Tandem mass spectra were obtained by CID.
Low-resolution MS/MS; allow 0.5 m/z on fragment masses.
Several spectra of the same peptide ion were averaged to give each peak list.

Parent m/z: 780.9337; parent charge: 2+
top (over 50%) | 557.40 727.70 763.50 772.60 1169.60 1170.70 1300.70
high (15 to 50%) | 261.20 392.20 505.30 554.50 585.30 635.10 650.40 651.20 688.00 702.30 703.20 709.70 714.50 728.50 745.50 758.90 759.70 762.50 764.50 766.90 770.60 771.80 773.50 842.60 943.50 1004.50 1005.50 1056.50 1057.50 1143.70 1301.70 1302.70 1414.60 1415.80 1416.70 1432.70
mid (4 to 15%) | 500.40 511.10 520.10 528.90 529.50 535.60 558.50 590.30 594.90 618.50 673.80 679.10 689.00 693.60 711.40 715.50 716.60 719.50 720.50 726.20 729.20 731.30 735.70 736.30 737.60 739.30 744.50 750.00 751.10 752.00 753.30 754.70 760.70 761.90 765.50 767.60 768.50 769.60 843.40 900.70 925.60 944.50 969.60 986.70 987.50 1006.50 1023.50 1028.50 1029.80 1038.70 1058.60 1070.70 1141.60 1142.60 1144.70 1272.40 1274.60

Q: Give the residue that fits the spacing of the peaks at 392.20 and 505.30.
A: Difference 113.10, in line with leucine or isoleucine (L/I) (residue mass 113.08).

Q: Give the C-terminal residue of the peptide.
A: Lysine, i.e. K.

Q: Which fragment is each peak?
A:
m/z 261.20: y2
m/z 392.20: y3
m/z 505.30: y4
m/z 557.40: b5
m/z 558.50: b5 M+1
m/z 688.00: y12^2
m/z 711.40: b7
m/z 719.50: y6
m/z 737.60: y13^2
m/z 771.80: p-H2O^2
m/z 943.50: b9
m/z 944.50: b9 M+1
m/z 987.50: y9-NH3
m/z 1004.50: y9
m/z 1005.50: y9 M+1
m/z 1056.50: b10
m/z 1057.50: b10 M+1
m/z 1169.60: b11
m/z 1170.70: b11 M+1
m/z 1300.70: b12
m/z 1301.70: b12 M+1

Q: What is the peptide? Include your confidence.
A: SVTIRPGMTLLMNK (prob. 99%)

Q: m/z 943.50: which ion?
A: What appears at m/z 943.50 is b9, namely the first 9 residues (SVTIRPGMT), charge 1+.